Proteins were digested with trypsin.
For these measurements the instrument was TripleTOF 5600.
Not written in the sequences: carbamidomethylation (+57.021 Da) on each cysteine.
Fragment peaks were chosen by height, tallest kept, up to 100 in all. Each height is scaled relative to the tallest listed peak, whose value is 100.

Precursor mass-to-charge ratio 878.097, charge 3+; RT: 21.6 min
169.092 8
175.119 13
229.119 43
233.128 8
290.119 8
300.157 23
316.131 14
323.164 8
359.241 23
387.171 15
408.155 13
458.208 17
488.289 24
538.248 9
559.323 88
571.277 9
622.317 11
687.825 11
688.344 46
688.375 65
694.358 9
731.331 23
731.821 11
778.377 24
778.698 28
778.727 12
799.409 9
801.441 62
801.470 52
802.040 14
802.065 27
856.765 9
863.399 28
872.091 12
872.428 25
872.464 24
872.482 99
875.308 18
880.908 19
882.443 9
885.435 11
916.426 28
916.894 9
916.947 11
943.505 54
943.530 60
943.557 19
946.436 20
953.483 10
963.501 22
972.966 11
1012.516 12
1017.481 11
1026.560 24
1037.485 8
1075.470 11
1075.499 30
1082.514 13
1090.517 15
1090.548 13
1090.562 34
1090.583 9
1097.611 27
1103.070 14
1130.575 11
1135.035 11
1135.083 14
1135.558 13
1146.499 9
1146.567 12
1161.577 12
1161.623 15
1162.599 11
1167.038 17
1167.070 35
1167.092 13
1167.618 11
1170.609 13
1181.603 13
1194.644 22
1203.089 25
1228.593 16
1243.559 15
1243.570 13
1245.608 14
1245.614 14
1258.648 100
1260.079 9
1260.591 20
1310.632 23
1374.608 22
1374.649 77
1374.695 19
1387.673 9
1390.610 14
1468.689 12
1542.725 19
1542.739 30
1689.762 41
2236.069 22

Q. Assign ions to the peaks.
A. 175.12: y1 +R | 359.24: y3 +AL | 488.29: y4 +E | 559.32: y5 +A | 688.38: y6 +E | 801.44: y7 +L | 872.48: y8 +A | 943.53: y9 +A | 1090.56: y10 +M(ox) | 1161.58: y11 +A | 1258.65: y12 +P | 1387.67: y13 +E | 694.36: y13 2+ | 885.44: y17 2+ | 963.50: y18 2+ +R | 2236.07: y20 +YM(ox) | 1167.07: y21 2+ +P | 778.38: y21 3+ | 802.07: y22 3+ +A | 1260.08: y23 2+ +D | 229.12: b2 +ID | 300.16: b3 +A | 863.40: b7 | 1017.48: b9 +PG | 1130.58: b10 +L | 1245.61: b11 +D | 1374.65: b12 +E | 687.83: b12 2+ | 1542.73: b14 +PA | 1689.76: b15 +M(ox) | 880.91: b16 2+ +A | 916.43: b17 2+ +A | 972.97: b18 2+ +L | 1037.49: b19 2+ +E | 1026.56: y10-CH4SO | 1194.64: y12-CH4SO | 799.41: y15-H2O 2+ | 953.48: b9-CH4SO | 1181.60: b11-CH4SO | 1310.63: b12-CH4SO | 856.77: precursor-CH4SO 3+ | 872.09: precursor-H2O 3+ | 872.43: precursor-NH3 3+ | 290.12: internal AM(ox)A | 316.13: internal PAM(ox) | 387.17: internal PAM(ox)A | 458.21: internal PAM(ox)AA | 1260.59: y23 2+ M+1

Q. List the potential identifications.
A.
#1 IDAPYM(ox)RPGLDEPAM(ox)AALEAEALR	99%